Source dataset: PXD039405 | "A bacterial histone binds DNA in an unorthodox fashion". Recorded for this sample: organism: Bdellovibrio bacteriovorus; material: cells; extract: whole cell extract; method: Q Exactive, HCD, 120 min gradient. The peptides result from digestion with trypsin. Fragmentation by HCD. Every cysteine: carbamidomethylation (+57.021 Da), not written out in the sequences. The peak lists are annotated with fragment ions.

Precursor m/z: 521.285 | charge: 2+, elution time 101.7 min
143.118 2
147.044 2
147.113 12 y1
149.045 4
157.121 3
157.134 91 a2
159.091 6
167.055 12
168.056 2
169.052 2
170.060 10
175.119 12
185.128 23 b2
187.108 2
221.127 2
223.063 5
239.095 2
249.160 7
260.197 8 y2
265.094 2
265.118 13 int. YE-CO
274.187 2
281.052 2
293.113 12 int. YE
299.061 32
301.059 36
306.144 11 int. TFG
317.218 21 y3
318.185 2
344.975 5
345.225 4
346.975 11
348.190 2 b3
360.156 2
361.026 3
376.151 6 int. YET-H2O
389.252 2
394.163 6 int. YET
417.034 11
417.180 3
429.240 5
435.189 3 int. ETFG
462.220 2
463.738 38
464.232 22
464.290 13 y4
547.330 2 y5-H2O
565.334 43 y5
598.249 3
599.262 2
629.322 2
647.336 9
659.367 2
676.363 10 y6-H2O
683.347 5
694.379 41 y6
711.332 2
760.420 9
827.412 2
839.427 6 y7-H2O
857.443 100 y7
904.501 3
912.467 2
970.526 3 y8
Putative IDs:
  ALYETFGLK (99%)
Modifications: none
Monoisotopic mass: 1040.5542 Da
Share of listed intensity explained: 59%
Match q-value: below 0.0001
From protein: Diadenylate cyclase (dacA, A0A150WE78)
Species: Bdellovibrio bacteriovorus
Precursor neutral mass: 1040.555 Da